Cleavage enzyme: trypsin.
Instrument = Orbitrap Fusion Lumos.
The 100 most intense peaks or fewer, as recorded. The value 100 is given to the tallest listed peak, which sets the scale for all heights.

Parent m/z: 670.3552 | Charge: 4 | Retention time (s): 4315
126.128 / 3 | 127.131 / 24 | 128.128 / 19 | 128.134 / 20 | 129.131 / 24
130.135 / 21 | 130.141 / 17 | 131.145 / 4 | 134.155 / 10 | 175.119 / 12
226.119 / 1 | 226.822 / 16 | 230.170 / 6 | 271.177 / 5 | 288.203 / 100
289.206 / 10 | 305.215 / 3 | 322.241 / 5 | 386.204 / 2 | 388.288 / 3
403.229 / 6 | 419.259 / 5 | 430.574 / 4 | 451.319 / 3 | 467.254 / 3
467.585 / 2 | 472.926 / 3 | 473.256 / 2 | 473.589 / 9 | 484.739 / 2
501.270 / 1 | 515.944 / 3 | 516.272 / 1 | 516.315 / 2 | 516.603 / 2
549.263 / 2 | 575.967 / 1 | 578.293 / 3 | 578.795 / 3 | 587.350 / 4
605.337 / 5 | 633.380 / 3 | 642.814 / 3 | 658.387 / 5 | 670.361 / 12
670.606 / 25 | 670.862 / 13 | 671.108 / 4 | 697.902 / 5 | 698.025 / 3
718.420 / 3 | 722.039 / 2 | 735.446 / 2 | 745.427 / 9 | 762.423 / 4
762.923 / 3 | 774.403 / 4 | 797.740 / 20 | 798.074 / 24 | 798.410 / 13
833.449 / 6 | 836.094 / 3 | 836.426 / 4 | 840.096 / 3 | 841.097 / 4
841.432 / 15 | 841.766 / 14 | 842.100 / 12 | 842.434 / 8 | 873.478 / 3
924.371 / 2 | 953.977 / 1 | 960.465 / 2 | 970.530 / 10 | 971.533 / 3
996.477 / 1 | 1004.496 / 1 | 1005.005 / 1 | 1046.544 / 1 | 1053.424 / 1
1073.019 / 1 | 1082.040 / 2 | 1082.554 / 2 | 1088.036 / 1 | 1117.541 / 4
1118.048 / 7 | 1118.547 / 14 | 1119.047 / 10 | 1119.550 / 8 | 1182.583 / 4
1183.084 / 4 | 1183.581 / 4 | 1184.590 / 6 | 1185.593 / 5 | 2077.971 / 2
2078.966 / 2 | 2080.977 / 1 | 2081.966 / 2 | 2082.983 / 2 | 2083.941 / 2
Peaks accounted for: no assignments
Top hit: no peptide assigned
Observed mass: 2677.392 Da